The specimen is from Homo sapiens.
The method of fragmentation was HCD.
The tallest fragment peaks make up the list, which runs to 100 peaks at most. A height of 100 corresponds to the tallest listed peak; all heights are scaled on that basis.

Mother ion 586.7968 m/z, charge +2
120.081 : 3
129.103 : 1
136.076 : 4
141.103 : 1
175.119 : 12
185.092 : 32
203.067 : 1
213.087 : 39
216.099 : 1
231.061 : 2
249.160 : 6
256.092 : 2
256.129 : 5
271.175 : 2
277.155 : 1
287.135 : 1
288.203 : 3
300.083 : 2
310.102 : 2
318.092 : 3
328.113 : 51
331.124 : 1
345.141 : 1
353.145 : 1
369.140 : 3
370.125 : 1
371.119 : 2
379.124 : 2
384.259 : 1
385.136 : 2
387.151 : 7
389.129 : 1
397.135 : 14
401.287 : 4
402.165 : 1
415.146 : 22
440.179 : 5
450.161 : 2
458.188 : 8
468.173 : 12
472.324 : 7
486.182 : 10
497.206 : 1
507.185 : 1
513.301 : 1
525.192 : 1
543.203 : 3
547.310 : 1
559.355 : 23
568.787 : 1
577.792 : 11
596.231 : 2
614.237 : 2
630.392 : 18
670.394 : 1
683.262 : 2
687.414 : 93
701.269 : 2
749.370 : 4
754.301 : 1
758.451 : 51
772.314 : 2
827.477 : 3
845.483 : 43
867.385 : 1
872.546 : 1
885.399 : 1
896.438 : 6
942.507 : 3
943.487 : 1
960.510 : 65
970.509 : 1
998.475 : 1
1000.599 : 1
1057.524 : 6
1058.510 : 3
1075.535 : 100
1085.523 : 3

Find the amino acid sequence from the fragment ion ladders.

A neutral mass of 1171.579 Da follows from the precursor at m/z 586.7968 with charge 2+.

The y series is read from the C-terminus and starts from water plus a proton (19.018):
y1 175.119: +156.101 = R
y2 288.203: +113.084 = L/I
y3 401.287: +113.084 = L/I
y4 472.324: +71.037 = A
y5 559.355: +87.031 = S
y6 630.392: +71.037 = A
y7 687.414: +57.022 = G
y8 758.451: +71.037 = A
y9 845.483: +87.032 = S
y10 960.510: +115.027 = D
y11 1075.535: +115.025 = D
From: last y ion; to: whole peptide (MH+); difference: 97.05 = P

b ions, from the N-terminus, starting at a proton (1.007):
b2 213.087: +212.080 = tentatively D + P, order unknown
b3 328.113: +115.026 = D
b4 415.146: +87.033 = S
b5 486.182: +71.036 = A
b6 543.203: +57.021 = G
b7 614.237: +71.034 = A
b8 701.269: +87.032 = S
b9 772.314: +71.045 = A
b10 885.399: +113.085 = L/I
b11 998.475: +113.076 = L/I
Interval from the last b ion to the full peptide (MH+ less H2O): 156.10 = R

The spectrum matches PDDSAGASALLR, whose calculated mass is 1171.583 Da. The steps do not tell L from I, so the letters chosen there are not shown by the ladders.

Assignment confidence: confident, 99%
Explained peaks: 175.119 y1, 185.092 a2, 203.067 int DS, 213.087 b2, 216.099 int SAG, 231.061 int DD, 271.175 y2-NH3, 287.135 int SAGA, 288.203 y2, 300.083 int DDS-H2O, 310.102 b3-H2O, 318.092 int DDS, 328.113 b3, 331.124 int DSAG, 384.259 y3-NH3, 387.151 a4, 389.129 int DDSA, 397.135 b4-H2O, 401.287 y3, 415.146 b4, 458.188 a5, 468.173 b5-H2O, 472.324 y4, 486.182 b5, 525.192 b6-H2O, 543.203 b6, 559.355 y5, 577.792 parent-H2O²⁺, 596.231 b7-H2O, 614.237 b7, 630.392 y6, 670.394 y7-NH3, 683.262 b8-H2O, 687.414 y7, 701.269 b8, 754.301 b9-H2O, 758.451 y8, 772.314 b9, 827.477 y9-H2O, 845.483 y9, 867.385 b10-H2O, 885.399 b10, 942.507 y10-H2O, 943.487 y10-NH3, 960.510 y10, 998.475 b11, 1057.524 y11-H2O, 1058.510 y11-NH3, 1075.535 y11